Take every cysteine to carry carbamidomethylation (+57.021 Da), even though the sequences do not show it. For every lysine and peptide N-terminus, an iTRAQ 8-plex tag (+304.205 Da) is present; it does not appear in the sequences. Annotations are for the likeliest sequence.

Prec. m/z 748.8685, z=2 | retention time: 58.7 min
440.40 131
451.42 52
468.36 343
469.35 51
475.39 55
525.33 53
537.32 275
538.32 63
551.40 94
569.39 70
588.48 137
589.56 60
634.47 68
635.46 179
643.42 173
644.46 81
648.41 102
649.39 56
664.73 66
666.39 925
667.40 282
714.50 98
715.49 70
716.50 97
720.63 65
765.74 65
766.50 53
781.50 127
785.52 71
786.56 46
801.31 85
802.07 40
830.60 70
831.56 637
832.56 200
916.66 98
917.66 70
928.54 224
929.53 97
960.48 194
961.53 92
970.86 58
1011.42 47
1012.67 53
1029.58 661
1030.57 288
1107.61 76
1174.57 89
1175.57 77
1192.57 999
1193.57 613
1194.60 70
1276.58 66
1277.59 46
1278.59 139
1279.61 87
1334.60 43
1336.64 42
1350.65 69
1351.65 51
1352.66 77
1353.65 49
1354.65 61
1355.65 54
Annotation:
* 537.32 = y4
* 666.39 = y5
* 781.50 = y6
* 928.54 = y7
* 1029.58 = y8
* 468.36 = b1
* 569.39 = b2
* 716.50 = b3
* 831.56 = b4
* 960.48 = b5
* 1107.61 = b6
* 648.41 = y5-H2O
* 551.40 = b2-H2O
* 440.40 = a1
* 469.35 = b1 M+1
* 538.32 = y4 M+1
* 667.40 = y5 M+1
* 832.56 = b4 M+1
* 929.53 = y7 M+1
* 961.53 = b5 M+1
* 1030.57 = y8 M+1
Peptide candidates:
1. YTFDEFSQR	0.99
Modifications: only the fixed ones | Intensity explained: 52% | Observed mass: 1495.722 Da

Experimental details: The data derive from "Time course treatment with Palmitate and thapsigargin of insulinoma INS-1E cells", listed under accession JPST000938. Source organism: Rattus rattus. Protein digestion was performed with trypsin. The spectra come from LTQ Orbitrap Velos, and fragmentation was by CID. Low-resolution MS/MS; allow 0.5 m/z on fragment masses.